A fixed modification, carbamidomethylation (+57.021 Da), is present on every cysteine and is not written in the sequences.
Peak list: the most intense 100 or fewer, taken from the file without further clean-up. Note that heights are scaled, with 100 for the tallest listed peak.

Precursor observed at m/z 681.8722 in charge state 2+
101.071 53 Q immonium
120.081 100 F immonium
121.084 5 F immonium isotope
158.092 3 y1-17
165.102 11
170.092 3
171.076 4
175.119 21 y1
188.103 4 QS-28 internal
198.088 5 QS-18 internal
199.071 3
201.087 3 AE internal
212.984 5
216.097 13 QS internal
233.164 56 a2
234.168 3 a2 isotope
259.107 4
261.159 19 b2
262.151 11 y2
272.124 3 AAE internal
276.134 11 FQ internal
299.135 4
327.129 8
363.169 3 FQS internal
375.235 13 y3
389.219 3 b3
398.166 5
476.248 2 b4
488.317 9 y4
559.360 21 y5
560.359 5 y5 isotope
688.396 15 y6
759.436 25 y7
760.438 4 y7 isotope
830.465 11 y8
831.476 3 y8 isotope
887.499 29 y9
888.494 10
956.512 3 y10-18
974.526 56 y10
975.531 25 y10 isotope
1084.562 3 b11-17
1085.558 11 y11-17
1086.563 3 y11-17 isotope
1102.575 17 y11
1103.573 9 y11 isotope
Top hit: LFQSGAAEAILSR
Estimated probability: 99%
Other candidates: n/a
Theoretical neutral mass: 1361.7303 Da; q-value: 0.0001; Neutral mass: 1361.730 Da

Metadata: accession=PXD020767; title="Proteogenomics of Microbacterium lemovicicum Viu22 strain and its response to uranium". The analysed material came from Microbacterium sp. LEw-1055. Experimental condition: strain: Viu22. Digestion enzyme: trypsin. Data were collected on Q Exactive HF.